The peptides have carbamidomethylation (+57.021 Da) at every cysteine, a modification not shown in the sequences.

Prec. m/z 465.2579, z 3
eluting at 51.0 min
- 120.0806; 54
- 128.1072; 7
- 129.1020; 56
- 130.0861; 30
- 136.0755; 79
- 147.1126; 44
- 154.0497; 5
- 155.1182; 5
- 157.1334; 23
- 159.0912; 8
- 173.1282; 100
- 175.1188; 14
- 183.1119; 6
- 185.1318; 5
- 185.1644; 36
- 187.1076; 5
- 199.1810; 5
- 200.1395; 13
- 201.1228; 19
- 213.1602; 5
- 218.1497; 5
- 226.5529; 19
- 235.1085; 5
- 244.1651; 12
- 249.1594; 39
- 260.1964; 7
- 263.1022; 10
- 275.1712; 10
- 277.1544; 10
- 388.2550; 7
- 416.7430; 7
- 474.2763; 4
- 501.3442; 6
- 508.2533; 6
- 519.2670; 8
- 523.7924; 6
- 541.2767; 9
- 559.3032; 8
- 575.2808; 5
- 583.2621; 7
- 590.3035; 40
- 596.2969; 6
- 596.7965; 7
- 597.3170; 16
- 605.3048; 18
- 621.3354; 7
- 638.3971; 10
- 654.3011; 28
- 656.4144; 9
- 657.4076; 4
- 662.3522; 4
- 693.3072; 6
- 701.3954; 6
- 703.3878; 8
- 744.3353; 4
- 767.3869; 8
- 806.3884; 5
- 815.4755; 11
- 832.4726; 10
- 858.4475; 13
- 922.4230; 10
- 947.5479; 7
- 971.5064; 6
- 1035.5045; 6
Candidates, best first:
- TVFDVGHHILGAK | 99%
Modifications: none
Elemental formula: C64H100N18O17
Mass error: +0.3 ppm
Bond coverage: 9 of 12
From protein: Sugar phosphate isomerase/epimerase (Ferpe_1702, H9UE16)
Protein's organism: Fervidobacterium pennivorans
Stretches of unproven order: T1-V2, D4-V5, G6-H7
Annotation:
- 147.1126: y1
- 218.1497: y2
- 275.1712: y3
- 388.2550: y4
- 501.3442: y5
- 638.3971: y6
- 832.4726: y8
- 416.7430: y8^2
- 523.7924: y10^2
- 201.1228: b2
- 129.1020: y1-H2O
- 130.0861: y1-NH3
- 200.1395: y2-H2O
- 183.1119: b2-H2O
- 173.1282: a2
- 120.0806: Imm-F

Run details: Sample: Fervidobacterium pennivorans DSM 9078. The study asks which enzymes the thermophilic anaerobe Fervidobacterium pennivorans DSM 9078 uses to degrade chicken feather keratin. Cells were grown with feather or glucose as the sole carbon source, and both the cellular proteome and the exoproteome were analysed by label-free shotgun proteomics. Proteins were extracted by bead-beating, briefly run into SDS-PAGE as a single band, alkylated and digested with trypsin. Peptides were analysed on an Orbitrap Exploris 480 in data-dependent mode and quantified by spectral counting. Sample details: strain: DSM 9078; genome: CP003260. The digest was prepared with trypsin. The spectra were recorded on Orbitrap Exploris 480.